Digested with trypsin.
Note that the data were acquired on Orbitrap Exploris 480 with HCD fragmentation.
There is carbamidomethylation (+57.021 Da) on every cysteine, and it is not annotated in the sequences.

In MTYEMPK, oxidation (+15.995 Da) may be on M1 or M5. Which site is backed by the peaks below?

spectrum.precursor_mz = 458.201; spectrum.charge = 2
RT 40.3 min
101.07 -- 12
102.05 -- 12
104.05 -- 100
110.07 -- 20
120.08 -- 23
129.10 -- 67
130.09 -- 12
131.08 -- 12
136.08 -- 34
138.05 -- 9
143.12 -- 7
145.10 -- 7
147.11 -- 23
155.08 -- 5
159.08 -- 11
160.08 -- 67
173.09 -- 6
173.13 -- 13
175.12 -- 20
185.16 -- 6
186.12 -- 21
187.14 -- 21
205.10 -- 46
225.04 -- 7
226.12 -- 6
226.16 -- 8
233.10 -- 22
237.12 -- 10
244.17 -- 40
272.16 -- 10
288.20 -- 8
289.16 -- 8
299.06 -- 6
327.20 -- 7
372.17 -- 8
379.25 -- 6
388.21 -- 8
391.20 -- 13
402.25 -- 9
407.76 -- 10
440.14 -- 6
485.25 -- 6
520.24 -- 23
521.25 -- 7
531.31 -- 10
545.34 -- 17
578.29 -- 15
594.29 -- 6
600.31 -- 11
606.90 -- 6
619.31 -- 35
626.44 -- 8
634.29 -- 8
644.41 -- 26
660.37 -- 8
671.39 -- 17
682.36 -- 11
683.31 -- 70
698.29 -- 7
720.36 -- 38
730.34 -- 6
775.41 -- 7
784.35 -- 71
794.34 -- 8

Checked against y(4) at 520.24, y(5) at 683.31 and y(6) at 784.35: M5 fits, no fit for M1. So it is M5: MTYEM[Oxidation]PK.

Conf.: 0.99
Peak annotations:
| m/z | ion |
|---|---|
| 102.05 | imm. E |
| 104.05 | imm. M |
| 129.10 | y(1)-18 |
| 130.09 | y(1)-17 |
| 136.08 | imm. Y |
| 147.11 | y(1) |
| 205.10 | a(2) |
| 226.16 | y(2)-18 |
| 233.10 | b(2) |
| 244.17 | y(2) |
| 327.20 | y(3)-64 |
| 391.20 | y(3) |
| 520.24 | y(4) |
| 619.31 | y(5)-64 |
| 683.31 | y(5) |
| 720.36 | y(6)-64 |
| 784.35 | y(6) |